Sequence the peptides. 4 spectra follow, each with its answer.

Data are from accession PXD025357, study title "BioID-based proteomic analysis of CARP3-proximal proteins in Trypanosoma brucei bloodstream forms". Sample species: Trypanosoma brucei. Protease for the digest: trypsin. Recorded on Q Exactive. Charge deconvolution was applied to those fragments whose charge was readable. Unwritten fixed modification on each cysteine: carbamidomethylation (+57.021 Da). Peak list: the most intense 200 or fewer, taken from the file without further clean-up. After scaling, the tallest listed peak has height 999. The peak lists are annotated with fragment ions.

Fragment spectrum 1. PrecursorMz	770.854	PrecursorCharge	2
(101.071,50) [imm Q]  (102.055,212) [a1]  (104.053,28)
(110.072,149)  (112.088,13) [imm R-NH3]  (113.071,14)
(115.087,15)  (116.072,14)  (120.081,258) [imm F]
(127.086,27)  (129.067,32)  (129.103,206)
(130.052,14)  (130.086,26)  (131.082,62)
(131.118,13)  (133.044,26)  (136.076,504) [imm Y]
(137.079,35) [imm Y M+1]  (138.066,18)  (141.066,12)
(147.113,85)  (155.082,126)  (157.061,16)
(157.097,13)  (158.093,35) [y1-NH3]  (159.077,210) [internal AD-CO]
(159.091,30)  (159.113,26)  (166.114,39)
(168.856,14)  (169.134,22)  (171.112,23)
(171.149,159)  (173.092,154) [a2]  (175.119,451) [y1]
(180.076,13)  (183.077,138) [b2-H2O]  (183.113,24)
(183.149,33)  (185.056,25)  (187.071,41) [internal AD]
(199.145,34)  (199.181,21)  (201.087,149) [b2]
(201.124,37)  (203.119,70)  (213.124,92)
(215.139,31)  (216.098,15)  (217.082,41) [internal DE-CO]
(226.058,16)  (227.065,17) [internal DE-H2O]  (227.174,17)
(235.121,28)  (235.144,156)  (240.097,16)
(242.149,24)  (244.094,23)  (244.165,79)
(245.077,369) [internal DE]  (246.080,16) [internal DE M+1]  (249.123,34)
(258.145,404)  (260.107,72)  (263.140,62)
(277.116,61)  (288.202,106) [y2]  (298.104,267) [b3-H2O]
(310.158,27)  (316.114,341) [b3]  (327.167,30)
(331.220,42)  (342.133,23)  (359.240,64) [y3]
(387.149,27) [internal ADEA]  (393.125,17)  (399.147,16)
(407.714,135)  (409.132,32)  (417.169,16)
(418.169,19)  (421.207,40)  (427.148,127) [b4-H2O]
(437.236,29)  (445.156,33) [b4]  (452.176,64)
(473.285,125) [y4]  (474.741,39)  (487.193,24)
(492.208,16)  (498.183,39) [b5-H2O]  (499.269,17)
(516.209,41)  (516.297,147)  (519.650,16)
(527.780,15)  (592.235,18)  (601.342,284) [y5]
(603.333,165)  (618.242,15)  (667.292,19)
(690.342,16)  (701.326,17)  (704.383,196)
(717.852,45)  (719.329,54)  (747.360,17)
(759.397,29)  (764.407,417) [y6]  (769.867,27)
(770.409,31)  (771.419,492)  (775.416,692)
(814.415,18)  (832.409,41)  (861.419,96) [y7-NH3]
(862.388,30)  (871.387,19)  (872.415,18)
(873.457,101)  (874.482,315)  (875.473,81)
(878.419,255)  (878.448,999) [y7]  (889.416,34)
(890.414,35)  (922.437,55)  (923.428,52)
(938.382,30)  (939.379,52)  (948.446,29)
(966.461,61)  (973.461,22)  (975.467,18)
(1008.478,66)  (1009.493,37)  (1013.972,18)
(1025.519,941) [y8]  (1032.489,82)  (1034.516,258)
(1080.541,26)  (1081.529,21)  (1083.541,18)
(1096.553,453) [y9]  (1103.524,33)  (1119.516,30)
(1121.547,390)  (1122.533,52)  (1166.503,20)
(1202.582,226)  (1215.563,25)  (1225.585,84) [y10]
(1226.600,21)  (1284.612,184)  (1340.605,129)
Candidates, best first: {"EADEAFNYQNALR": 0.99}
PTMs: none
Share of listed intensity explained: 47%
Bond coverage: 11 of 12

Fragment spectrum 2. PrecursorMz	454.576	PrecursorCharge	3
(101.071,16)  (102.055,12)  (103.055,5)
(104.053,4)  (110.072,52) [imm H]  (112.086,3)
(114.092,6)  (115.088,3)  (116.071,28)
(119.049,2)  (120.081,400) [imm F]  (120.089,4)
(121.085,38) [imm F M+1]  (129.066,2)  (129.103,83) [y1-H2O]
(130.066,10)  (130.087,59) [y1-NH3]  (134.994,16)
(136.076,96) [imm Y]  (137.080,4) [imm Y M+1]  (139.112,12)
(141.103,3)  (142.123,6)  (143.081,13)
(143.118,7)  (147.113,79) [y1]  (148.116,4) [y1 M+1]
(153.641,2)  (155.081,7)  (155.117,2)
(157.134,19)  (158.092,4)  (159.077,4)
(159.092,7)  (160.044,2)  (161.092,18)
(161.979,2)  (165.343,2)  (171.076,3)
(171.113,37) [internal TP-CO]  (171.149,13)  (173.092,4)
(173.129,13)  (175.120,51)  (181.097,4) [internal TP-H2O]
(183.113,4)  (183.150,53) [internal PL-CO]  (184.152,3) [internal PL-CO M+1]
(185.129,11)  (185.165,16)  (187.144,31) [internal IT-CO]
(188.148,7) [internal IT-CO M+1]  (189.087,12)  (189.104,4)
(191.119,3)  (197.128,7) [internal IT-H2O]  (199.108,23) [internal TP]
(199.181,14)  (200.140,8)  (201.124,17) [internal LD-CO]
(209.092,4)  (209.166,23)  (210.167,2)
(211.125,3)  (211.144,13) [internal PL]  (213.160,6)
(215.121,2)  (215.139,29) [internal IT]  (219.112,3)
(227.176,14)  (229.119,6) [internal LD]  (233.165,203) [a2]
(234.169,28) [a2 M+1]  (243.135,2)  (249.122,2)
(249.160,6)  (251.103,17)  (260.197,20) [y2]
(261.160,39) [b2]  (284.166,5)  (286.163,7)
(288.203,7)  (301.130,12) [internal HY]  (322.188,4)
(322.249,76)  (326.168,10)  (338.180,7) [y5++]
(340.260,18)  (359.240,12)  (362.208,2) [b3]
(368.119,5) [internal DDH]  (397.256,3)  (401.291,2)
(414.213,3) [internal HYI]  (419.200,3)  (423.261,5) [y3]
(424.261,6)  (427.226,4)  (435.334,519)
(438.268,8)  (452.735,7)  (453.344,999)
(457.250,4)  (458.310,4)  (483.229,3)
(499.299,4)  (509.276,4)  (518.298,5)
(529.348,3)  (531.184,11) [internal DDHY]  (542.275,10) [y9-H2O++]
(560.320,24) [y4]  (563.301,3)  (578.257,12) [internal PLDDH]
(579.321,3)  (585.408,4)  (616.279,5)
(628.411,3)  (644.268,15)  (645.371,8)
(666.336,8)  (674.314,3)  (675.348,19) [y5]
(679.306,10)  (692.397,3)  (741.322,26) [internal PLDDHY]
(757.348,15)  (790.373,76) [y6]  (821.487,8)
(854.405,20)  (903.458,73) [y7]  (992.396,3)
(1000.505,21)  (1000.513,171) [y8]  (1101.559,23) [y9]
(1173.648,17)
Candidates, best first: {"FITPLDDHYIK": 0.99}
PTMs: none
Share of listed intensity explained: 44%
Bond coverage: 9 of 10

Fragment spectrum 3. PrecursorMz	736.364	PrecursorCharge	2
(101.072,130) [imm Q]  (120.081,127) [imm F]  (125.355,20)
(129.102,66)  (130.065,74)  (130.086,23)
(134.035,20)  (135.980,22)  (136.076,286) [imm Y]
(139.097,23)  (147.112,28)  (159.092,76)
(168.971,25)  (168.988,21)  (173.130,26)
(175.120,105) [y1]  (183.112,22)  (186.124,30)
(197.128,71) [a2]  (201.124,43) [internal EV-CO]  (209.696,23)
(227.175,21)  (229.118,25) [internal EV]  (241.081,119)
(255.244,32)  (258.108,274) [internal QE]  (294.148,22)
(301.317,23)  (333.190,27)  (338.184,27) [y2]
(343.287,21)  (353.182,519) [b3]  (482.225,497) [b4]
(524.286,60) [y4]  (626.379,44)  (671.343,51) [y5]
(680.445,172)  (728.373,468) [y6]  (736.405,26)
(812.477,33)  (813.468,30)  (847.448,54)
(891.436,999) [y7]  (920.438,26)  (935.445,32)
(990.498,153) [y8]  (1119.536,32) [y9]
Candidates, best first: {"(pyro)-QLQEVYGFSVYR": 0.99}
PTMs: cyclisation to pyroglutamate on the N-terminus
Share of listed intensity explained: 77%
Bond coverage: 8 of 11

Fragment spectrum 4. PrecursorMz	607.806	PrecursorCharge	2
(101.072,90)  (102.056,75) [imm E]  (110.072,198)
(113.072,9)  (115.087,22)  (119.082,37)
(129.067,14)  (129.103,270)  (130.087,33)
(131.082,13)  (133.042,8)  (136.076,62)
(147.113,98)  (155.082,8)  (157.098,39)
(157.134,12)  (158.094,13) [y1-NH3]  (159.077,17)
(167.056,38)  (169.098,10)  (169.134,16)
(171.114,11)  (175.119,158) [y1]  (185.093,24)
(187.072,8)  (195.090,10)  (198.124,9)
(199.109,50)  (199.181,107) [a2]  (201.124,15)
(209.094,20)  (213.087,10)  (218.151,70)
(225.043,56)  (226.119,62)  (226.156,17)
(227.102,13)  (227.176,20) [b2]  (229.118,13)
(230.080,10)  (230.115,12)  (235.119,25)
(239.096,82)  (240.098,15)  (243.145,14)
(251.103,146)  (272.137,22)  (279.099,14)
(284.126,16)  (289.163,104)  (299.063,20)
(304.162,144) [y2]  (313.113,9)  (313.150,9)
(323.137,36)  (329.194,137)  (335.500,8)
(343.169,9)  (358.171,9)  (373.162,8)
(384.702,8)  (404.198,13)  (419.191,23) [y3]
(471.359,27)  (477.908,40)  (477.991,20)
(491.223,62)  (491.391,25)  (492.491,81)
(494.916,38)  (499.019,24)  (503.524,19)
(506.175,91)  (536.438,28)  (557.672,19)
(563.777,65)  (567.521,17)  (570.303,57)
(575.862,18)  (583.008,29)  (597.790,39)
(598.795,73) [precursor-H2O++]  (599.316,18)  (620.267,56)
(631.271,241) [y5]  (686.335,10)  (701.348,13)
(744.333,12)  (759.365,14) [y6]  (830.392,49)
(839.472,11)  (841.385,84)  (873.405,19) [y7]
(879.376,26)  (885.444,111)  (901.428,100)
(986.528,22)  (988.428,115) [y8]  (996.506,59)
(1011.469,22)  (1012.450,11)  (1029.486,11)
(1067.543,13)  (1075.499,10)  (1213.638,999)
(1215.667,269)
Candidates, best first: {"LIDNKPDDER": 0.99}
PTMs: none
Share of listed intensity explained: 18%
Bond coverage: 7 of 9